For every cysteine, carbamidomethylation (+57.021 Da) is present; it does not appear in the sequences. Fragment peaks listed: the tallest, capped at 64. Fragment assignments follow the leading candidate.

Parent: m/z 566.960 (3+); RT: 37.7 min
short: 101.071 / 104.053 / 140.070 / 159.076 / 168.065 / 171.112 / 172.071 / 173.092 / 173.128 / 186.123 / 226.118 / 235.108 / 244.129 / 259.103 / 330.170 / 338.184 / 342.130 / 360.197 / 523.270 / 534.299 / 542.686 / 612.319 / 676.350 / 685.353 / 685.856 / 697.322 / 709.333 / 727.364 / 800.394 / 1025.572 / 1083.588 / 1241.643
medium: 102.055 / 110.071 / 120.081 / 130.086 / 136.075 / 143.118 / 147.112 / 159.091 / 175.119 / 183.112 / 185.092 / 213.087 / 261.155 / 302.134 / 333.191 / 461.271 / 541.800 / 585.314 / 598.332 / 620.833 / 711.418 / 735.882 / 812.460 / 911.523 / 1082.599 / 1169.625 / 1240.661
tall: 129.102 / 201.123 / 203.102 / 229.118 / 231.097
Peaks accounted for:
imm. E 102.055
imm. H 110.071
y1-H2O 129.102
y1-NH3 130.086
y1 147.112
int. AS 159.076
int. GN 172.071
a2 201.123
int. ET-CO 203.102
int. ET-H2O 213.087
b2 229.118
int. ET 231.097
y2-NH3 244.129
int. SGN 259.103
y2 261.155
int. TEA 302.134
int. HTV 338.184
y4 461.271
y10++ 541.800
y11++ 585.314
y5 598.332
y12-NH3++ 612.319
y12++ 620.833
y13-H2O++ 676.350
y13++ 685.353
y13++ 13C 685.856
y6 711.418
y14-NH3++ 727.364
y14++ 735.882
y15++ 800.394
y7 812.460
y8 911.523
y9 1025.572
y10 1082.599
y11 1169.625
y12 1240.661
Best hit: VETEASGNVTLHTVNK
ID confidence: very strong
Chemical formula: C71H119N21O27 | Intensity explained: 76% | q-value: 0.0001 | Residues the ladder does not order: T13-V14

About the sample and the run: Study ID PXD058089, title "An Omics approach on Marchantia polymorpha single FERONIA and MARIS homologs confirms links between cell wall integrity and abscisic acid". Sample source (organism): Marchantia polymorpha. Recorded for this sample: run type: fraction series; material: thallus with rhizoids; pooled conditions: Tak-1, Tak-2, Mpfer-1, Mpmri-1; extract: strong cation exchange fractionation; fraction: SCX fraction 7. The proteins underwent trypsin digestion. Which instrument and fragmentation? Q Exactive Plus and HCD.